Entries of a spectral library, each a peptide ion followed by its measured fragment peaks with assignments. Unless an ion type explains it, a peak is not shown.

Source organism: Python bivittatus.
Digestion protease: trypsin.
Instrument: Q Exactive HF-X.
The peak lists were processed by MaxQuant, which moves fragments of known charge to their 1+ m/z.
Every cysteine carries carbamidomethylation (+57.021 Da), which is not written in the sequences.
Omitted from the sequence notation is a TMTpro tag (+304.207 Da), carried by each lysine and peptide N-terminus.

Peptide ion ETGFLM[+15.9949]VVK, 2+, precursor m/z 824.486
120.081	11	F immonium
305.214	30	intact tag
306.145	4	TGF internal
406.263	8	a1
434.257	52	b1
451.320	100	y1
507.309	5	a2
535.305	18	b2
550.389	51	y2
592.326	25	b3
649.457	29	y3
711.400	43	a4
732.494	38	y4-CH4SO
739.395	61	b4
796.492	8	y4
845.578	20	y5-CH4SO
852.479	59	b5
909.575	4	y5
935.516	48	b6-CH4SO
992.647	6	y6-CH4SO
999.513	28	b6
1034.584	41	b7-CH4SO
1049.666	12	y7-CH4SO
1070.586	4	a7
1098.582	18	b7
1113.663	3	y7
1133.651	35	b8-CH4SO
1150.713	16	y8-CH4SO
1197.650	15	b8
1214.712	5	y8
1647.962	80	parent
Est. probability: 99%

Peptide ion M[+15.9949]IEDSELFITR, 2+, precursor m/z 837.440
120.081	16	F immonium
158.092	5	y1-NH3
175.119	34	y1
259.140	14	y2-NH3
276.167	6	y2
305.214	24	intact tag
372.225	4	y3-NH3
452.250	10	b1
536.319	5	y4
630.378	6	b3-CH4SO
649.404	22	y5
694.376	4	b3
745.406	19	b4-CH4SO
778.447	5	y6
809.403	8	b4
865.478	71	y7
961.479	16	b6-CH4SO
980.506	14	y8
1025.477	12	b6
1074.564	16	b7-CH4SO
1109.548	14	y9
1138.563	8	b7
1222.630	28	y10
1285.627	5	b8
1380.713	7	b9-H2O
1673.873	100	parent
Est. probability: 99%

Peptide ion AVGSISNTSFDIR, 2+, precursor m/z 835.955
112.087	2	R-NH3 immonium
120.081	7	F immonium
158.093	4	y1-NH3
175.119	27	y1
271.177	5	y2-NH3
288.203	100	y2
305.214	21	intact tag
348.257	7	a1
376.252	26	b1
447.325	3	a2
475.321	14	b2
532.342	8	b3
619.374	8	b4
732.457	5	b5
819.485	5	b6
939.448	5	y8
1052.533	2	y9
Est. probability: 99%

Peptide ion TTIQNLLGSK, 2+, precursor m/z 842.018
305.214	27	intact tag
356.193	2	IQN internal
378.267	3	a1
406.262	23	b1
451.320	47	y1
479.316	3	a2
489.299	5	b2-H2O
507.310	25	b2
538.352	15	y2
592.400	9	a3
595.374	47	y3
602.384	7	b3-H2O
620.394	23	b3
708.458	27	y4
720.456	4	a4
748.453	21	b4
821.543	12	y5
834.500	4	a5
862.495	35	b5
935.584	15	y6
947.587	8	a6
975.579	37	b6
1046.619	5	y7-NH3
1063.642	11	y7
1088.663	25	b7
1145.686	8	b8
1176.728	4	y8
1232.717	5	b9
1277.775	7	y9
1683.030	100	parent
Est. probability: 99%